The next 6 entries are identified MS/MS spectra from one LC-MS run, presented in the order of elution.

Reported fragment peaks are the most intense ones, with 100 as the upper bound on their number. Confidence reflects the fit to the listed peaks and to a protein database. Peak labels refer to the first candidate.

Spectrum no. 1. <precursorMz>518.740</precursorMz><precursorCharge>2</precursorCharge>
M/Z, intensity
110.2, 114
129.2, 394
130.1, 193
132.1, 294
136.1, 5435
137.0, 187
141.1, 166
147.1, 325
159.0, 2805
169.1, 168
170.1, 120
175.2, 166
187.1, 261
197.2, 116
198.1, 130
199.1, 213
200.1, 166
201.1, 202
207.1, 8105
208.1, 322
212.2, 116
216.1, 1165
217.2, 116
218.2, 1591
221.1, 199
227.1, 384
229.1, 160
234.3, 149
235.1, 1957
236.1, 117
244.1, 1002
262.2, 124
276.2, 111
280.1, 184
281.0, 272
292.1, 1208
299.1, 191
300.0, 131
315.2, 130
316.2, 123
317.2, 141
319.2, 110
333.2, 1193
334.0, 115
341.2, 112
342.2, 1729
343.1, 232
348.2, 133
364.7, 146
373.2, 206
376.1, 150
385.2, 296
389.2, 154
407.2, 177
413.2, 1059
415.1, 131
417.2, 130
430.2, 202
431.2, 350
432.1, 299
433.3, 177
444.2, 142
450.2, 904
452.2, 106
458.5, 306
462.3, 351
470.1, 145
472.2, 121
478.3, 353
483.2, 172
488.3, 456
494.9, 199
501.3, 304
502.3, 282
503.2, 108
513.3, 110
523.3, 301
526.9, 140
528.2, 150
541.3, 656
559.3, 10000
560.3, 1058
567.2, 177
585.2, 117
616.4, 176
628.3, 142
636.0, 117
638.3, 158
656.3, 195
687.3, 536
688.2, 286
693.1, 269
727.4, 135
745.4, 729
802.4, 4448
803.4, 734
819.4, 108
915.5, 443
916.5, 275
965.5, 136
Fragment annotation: {"147.1": "y1", "218.2": "y2", "333.2": "y3", "462.3": "y4", "559.3": "y5", "745.4": "y6", "373.2": "y6++", "802.4": "y7", "235.1": "b2", "292.1": "b3", "478.3": "b4", "129.2": "y1-H2O", "201.1": "y2-NH3", "541.3": "y5-H2O", "207.1": "a2", "450.2": "a4", "136.1": "imm. Y", "159.0": "imm. W", "560.3": "y5 isotope", "803.4": "y7 isotope"}
Candidate: AYGWPEDAK (confidence 99%)
Theoretical neutral mass: 1035.4662 Da
Backbone bonds with an ion: 7 of 8

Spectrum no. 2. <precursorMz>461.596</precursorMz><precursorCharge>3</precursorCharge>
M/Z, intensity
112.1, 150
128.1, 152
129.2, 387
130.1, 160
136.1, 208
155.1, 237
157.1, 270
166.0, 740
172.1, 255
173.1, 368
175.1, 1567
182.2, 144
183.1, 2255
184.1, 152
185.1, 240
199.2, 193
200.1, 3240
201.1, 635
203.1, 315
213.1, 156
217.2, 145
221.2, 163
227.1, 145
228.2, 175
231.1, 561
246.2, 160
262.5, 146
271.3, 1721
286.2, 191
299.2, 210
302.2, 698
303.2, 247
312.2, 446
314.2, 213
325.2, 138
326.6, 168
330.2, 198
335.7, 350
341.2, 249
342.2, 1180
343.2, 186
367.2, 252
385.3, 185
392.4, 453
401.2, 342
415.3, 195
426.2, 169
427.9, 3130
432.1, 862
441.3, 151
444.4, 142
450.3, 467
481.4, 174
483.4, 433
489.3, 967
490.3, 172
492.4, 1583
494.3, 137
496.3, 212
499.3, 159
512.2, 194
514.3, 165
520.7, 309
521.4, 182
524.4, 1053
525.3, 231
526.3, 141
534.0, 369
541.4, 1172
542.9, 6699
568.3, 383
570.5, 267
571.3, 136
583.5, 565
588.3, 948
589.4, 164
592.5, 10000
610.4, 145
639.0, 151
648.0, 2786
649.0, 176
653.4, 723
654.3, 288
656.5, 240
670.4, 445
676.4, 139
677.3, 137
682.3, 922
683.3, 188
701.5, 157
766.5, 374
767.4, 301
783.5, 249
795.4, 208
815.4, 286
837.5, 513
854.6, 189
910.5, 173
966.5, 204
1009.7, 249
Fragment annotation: {"175.1": "y1", "541.4": "y4", "670.4": "y5", "783.5": "y6", "392.4": "y6++", "427.9": "y7++", "492.4": "y8++", "542.9": "y9++", "592.5": "y10++", "656.5": "y11++", "200.1": "b2", "299.2": "b3", "314.2": "y2-NH3", "524.4": "y4-NH3", "653.4": "y5-NH3", "432.1": "y11-H2O+++", "183.1": "b2-NH3", "172.1": "a2", "271.3": "a3 or y4++", "525.3": "y4-NH3 isotope", "654.3": "y5-NH3 isotope"}
Candidate: AQVTEAIEPLRR (confidence 99%)
Theoretical neutral mass: 1381.7678 Da
Backbone bonds with an ion: 9 of 11

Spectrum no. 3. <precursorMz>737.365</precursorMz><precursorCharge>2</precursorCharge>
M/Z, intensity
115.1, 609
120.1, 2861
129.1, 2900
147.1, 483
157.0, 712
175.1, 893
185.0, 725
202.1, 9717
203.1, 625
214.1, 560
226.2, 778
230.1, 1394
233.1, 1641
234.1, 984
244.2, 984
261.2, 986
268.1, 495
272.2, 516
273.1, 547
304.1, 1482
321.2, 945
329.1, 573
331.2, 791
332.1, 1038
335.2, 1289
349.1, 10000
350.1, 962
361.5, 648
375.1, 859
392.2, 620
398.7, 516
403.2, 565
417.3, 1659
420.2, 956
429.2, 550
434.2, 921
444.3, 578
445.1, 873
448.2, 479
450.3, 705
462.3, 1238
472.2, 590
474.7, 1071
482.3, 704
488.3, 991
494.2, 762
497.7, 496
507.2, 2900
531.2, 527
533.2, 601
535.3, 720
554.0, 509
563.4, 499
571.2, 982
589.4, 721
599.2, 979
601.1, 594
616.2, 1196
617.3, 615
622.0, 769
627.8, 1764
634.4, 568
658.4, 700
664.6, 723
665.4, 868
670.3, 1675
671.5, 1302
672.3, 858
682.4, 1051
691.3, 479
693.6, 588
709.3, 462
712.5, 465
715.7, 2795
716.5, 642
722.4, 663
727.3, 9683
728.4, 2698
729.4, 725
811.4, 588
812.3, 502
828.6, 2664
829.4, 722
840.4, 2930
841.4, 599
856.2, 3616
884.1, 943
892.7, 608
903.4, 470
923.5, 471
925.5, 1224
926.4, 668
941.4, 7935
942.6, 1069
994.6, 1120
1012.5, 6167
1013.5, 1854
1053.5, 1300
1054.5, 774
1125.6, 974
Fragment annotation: {"147.1": "y1", "234.1": "y2", "335.2": "y3", "450.3": "y4", "507.2": "y5", "670.3": "y6", "727.3": "y7", "840.4": "y8", "941.4": "y9", "1012.5": "y10", "1125.6": "y11", "563.4": "y11++", "202.1": "b2", "349.1": "b3", "462.3": "b4", "533.2": "b5", "634.4": "b6", "129.1": "y1-H2O", "709.3": "y7-H2O", "923.5": "y9-H2O", "185.0": "b2-NH3", "331.2": "b3-H2O", "332.1": "b3-NH3", "444.3": "b4-H2O", "445.1": "b4-NH3", "616.2": "b6-H2O", "321.2": "a3", "434.2": "a4", "120.1": "imm. F", "350.1": "b3 isotope", "841.4": "y8 isotope", "942.6": "y9 isotope", "1013.5": "y10 isotope"}
Candidate: SNFIATLGYGDTSK (confidence 99%)
Theoretical neutral mass: 1472.7147 Da
Backbone bonds with an ion: 12 of 13

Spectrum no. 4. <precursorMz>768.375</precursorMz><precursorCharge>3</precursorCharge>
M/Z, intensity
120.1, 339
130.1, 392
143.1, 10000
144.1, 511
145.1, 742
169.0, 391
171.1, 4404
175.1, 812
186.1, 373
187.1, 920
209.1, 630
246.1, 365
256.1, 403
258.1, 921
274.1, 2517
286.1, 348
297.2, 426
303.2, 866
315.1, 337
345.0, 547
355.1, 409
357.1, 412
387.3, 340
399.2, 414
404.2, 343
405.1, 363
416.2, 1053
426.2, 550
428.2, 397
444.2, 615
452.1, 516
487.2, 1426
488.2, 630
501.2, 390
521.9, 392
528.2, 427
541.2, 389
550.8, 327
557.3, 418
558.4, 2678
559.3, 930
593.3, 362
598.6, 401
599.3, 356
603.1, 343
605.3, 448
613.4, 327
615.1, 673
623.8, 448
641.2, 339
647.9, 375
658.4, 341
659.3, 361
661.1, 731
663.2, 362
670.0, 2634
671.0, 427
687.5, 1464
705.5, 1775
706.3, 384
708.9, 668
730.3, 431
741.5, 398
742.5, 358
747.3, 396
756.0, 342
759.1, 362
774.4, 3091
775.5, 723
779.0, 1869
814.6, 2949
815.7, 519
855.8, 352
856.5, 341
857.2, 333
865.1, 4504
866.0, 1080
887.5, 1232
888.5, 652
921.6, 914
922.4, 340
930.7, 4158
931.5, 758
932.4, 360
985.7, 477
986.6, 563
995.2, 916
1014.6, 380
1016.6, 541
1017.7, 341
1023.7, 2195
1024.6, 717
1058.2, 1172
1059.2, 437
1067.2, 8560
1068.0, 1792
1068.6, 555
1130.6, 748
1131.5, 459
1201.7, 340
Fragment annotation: {"175.1": "y1", "303.2": "y2", "416.2": "y3", "487.2": "y4", "558.4": "y5", "687.5": "y6", "774.4": "y7", "887.5": "y8", "1016.6": "y9", "1130.6": "y10", "1201.7": "y11", "670.0": "y12++", "705.5": "y13++", "779.0": "y14++", "814.6": "y15++", "865.1": "y16++", "930.7": "y17++", "995.2": "y18++", "1023.7": "y19++", "1067.2": "y20++", "171.1": "b2", "258.1": "b3", "315.1": "b4", "444.2": "b5", "747.3": "b8", "708.9": "b14++", "921.6": "y17-H2O++", "1058.2": "y20-H2O++", "426.2": "b5-H2O", "557.3": "b6-H2O", "143.1": "a2", "120.1": "imm. F", "488.2": "y4 isotope", "559.3": "y5 isotope", "775.5": "y7 isotope", "888.5": "y8 isotope", "1017.7": "y9 isotope", "1131.5": "y10 isotope"}
Candidate: AVSGEMTAFAHANELSEAAIQR (confidence 99%)
Theoretical neutral mass: 2302.1012 Da
Backbone bonds with an ion: 20 of 21

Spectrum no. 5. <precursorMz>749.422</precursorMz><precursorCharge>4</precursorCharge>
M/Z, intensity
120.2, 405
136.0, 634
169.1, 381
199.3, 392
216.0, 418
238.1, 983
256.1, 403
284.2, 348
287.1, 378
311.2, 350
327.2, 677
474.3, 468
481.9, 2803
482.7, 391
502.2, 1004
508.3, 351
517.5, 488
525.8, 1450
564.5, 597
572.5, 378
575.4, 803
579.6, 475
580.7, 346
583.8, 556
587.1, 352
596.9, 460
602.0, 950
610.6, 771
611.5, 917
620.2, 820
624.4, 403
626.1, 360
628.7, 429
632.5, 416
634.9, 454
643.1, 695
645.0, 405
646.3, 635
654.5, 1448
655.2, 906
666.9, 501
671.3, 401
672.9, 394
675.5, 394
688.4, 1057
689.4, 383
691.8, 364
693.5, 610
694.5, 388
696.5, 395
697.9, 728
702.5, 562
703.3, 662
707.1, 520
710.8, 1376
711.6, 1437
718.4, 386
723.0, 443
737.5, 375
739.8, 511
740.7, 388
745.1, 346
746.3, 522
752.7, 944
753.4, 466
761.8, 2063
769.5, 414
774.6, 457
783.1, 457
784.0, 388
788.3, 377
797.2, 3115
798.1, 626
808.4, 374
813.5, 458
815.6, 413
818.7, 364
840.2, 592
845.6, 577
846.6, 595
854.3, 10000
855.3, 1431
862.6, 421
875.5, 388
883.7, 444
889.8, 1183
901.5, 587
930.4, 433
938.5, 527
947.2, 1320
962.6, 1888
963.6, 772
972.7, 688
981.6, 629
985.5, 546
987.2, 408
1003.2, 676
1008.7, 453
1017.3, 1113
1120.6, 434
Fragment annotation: {"624.4": "y5", "808.4": "y7", "962.6": "y9", "481.9": "y9++", "947.2": "y28+++", "889.8": "b8", "654.5": "b12++", "761.8": "b14++", "797.2": "b15++", "854.3": "b16++", "602.0": "b17+++", "1017.3": "b20++", "752.7": "b14-H2O++", "525.8": "y16+++ or b15-H2O+++", "710.8": "b13++ or b21+++", "120.2": "imm. F", "963.6": "y9 isotope"}
Candidate: RPPERVPGTAVFLTANPASAPGALLHNLK (confidence 99%)
Theoretical neutral mass: 2993.6563 Da
Backbone bonds with an ion: 10 of 28

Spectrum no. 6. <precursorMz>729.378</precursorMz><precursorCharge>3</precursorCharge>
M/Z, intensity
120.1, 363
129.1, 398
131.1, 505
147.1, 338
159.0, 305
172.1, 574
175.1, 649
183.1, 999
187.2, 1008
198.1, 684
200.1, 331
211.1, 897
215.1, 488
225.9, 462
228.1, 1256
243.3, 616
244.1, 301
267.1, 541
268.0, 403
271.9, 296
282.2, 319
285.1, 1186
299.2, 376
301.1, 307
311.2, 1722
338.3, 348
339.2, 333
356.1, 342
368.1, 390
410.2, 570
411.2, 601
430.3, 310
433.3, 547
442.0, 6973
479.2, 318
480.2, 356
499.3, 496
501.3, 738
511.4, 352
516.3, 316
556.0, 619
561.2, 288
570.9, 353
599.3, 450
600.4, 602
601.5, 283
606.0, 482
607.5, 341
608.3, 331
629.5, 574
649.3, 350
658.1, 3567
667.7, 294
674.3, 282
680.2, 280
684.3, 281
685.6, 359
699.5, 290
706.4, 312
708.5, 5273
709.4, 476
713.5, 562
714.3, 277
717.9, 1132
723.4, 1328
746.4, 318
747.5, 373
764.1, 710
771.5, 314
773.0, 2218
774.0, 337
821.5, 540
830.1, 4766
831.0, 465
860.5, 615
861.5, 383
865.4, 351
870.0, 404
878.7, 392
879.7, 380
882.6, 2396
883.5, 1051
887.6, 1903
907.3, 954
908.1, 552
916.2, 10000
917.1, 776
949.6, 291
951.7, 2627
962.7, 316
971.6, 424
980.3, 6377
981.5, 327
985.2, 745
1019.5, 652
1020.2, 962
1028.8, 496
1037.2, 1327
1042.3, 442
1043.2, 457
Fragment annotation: {"175.1": "y1", "516.3": "y4", "882.6": "y7", "442.0": "y7++", "658.1": "y11++", "708.5": "y12++", "773.0": "y13++", "830.1": "y14++", "887.6": "y15++", "916.2": "y16++", "951.7": "y17++", "980.3": "y18++", "1037.2": "y19++", "228.1": "b2", "285.1": "b3", "356.1": "b4", "211.1": "b2-NH3", "200.1": "a2", "907.3": "y16-H2O++ or y16-NH3++", "723.4": "p-H2O+++", "120.1": "imm. F", "883.5": "y7 isotope"}
Candidate: LNGAGDNETGFLDPLREIVR (confidence 99%)
Theoretical neutral mass: 2185.1127 Da
Backbone bonds with an ion: 12 of 19

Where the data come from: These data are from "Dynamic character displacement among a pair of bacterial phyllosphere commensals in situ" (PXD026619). The study's record names Rhizobium sp. Leaf68 and Sphingomonas sp. Leaf257. Two leaf commensal bacteria, Sphingomonas Leaf257 and Rhizobium Leaf68, were recovered from Arabidopsis phyllosphere after mono- or co-colonization and their proteomes compared. Growth on agar served as a reference to in planta conditions. The aim was to test whether co-occurrence shifts proteome allocation. The peptides come from proteins digested with trypsin. MS instrument: Orbitrap Fusion | fragmentation: HCD. Fragment m/z values are accurate only to about 0.5.